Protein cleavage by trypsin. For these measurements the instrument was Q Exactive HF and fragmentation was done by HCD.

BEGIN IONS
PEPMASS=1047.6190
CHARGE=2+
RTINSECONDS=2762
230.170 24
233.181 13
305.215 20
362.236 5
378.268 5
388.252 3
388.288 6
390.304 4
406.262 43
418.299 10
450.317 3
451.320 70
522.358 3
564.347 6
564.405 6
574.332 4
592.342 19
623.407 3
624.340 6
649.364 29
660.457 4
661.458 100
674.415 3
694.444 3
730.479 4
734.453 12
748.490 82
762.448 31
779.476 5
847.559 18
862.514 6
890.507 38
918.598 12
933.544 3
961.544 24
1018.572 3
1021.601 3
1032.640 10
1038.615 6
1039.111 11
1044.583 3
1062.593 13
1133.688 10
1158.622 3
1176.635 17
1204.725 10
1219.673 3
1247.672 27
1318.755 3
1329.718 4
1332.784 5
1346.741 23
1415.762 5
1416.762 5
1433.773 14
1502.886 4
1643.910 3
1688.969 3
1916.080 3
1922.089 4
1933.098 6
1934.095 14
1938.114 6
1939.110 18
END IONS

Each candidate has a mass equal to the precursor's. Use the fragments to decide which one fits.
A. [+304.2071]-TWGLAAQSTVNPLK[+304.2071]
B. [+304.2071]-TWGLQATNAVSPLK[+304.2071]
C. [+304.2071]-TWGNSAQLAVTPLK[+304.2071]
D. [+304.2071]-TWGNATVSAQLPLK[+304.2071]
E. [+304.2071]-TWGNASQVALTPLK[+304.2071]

B. Ion matches (b and y): 12 for A, 24 for B, 10 for C, 10 for D and 10 for E.

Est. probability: 0.99
Interpreted peaks:
ion	m/z
whole tag	305.215
a1+	378.268
b1+	406.262
y1+	451.320
a2+	564.347
y2+	564.405
b2-H2O+	574.332
b2+	592.342
b3+	649.364
y3+	661.458
y4-H2O+	730.479
a4+	734.453
y4+	748.490
b4+	762.448
y5+	847.559
a5+	862.514
b5+	890.507
y6+	918.598
a6+	933.544
b6+	961.544
y7+	1032.640
precursor-H2O++	1038.615
precursor-NH3++	1039.111
b7-H2O+	1044.583
b7+	1062.593
y8+	1133.688
b8-H2O+	1158.622
b8+	1176.635
y9+	1204.725
a9+	1219.673
b9+	1247.672
b10-NH3+	1329.718
y10+	1332.784
b10+	1346.741
b11-H2O+	1415.762
b11-H2O+ M+1	1416.762
b11+	1433.773
y12+	1502.886
b13+	1643.910
y13+	1688.969